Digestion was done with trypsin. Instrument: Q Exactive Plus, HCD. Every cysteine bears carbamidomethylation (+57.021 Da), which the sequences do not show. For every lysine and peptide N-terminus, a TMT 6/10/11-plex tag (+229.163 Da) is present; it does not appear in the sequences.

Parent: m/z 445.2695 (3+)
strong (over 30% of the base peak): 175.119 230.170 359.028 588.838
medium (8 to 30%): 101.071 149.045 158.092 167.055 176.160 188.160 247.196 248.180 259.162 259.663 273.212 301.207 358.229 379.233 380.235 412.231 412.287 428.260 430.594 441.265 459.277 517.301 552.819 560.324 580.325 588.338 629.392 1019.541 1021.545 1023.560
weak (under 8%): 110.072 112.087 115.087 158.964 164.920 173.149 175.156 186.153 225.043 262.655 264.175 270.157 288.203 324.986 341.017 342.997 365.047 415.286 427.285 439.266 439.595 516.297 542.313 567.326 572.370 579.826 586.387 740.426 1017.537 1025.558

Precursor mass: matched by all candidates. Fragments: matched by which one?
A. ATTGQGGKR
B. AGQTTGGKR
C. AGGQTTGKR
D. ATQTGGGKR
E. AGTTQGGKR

AGTTQGGKR, listed as E. Matched ions (b and y): 4 for A, 4 for B, 4 for C, 3 for D and 6 for E.

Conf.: secure
Interpreted peaks:
mz,ion
101.071,imm. Q
112.087,imm. R-NH3
158.092,y1-NH3
175.119,y1
230.170,cleaved tag
273.212,a1
301.207,b1
358.229,b2
379.233,y5-NH3++
439.266,precursor-H2O+++
439.595,precursor-NH3+++
441.265,b3-H2O
459.277,b3
517.301,y8++
542.313,b4-H2O
560.324,b4
572.370,y3-NH3
629.392,y4-NH3